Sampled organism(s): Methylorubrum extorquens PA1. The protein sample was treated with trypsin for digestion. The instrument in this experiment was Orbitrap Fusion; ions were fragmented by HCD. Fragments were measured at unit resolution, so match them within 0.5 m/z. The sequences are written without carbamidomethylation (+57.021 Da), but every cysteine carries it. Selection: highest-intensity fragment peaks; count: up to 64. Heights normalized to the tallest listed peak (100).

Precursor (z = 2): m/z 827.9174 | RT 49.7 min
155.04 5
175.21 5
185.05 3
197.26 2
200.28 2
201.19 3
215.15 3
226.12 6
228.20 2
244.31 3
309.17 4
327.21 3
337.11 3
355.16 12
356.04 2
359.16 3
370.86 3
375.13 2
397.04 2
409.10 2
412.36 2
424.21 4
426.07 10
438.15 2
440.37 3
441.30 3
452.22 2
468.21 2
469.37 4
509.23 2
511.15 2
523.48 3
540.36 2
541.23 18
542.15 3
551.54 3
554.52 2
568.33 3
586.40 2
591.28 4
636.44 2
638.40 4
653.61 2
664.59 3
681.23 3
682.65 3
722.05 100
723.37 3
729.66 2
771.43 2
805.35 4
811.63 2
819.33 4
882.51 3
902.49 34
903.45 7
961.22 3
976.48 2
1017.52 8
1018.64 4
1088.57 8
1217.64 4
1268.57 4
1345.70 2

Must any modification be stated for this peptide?
No reportable modification.

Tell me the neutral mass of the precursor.
The expression (m/z − 1.00728) × 2 evaluates to 1653.820 Da.

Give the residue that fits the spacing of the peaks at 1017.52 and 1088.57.
The distance between the peaks is 71.05, which fits the residue mass of alanine (A), 71.04.

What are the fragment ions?
722.05 (y14(2+)), 902.49 (y8), 1088.57 (y10), 1017.52 (y9), 903.45 (y8 M+1), 175.21 (y1), 1018.64 (y9 M+1), 1217.64 (y11), 638.40 (b7), 591.28 (y5), 805.35 (y7), 1345.70 (y13), 771.43 (y15(2+)), 375.13 (y3)

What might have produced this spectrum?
{"LVPGAEADPTLSEAER": "very high"}

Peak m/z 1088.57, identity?
The signal at m/z 1088.57 is annotated y10: the last 10 residues (ADPTLSEAER), charge 1+.

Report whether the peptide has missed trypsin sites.
The peptide contains none.

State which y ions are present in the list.
y1, y3, y5, y7, y8, y9, y10, y11, y13, y14 and y15.

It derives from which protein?
DNA polymerase III subunit gamma/tau (dnaX, A0AAX3WK65), residues 329 to 344.